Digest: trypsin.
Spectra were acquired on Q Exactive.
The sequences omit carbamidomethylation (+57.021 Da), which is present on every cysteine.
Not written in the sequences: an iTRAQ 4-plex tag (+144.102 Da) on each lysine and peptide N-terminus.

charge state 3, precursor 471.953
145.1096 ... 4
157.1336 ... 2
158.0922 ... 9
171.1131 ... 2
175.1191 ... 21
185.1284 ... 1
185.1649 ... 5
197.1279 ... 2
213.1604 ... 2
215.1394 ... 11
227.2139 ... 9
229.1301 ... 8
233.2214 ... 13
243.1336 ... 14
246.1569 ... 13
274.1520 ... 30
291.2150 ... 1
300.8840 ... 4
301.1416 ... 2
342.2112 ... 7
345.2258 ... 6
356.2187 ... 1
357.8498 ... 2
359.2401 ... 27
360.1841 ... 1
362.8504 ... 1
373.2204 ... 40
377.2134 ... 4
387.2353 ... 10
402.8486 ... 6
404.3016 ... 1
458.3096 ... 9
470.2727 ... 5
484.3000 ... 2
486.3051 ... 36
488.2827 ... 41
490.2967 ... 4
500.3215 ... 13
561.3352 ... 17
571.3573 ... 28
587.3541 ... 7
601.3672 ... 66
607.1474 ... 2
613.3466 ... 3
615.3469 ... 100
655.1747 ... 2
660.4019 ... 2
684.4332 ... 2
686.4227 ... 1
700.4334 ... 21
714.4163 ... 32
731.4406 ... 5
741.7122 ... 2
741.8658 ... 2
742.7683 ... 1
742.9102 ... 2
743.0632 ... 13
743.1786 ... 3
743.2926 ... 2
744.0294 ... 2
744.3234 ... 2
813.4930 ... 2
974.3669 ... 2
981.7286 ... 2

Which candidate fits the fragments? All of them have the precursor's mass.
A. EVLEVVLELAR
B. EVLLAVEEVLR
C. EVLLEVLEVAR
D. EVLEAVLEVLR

A - EVLEVVLELAR.

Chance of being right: 99%
Peak identities: 175.12 is y(1) +R, 246.16 is y(2) +A, 359.24 is y(3) +L, 488.28 is y(4) +E, 601.37 is y(5) +L, 700.43 is y(6) +V, 274.15 is b(1) +E, 373.22 is b(2) +V, 486.31 is b(3) +L, 615.35 is b(4) +E, 714.42 is b(5) +V, 158.09 is y(1)-NH3, 229.13 is y(2)-NH3, 342.21 is y(3)-NH3, 470.27 is y(4)-H2O, 345.23 is a(2), 458.31 is a(3), 587.35 is a(4), 686.42 is a(5), 157.13 is int(LA-CO), 185.13 is int(LA), 185.16 is int(VL-CO), 213.16 is int(VL), 215.14 is int(LE-CO), 243.13 is int(LE), 356.22 is int(LEL), 145.11 is intact tag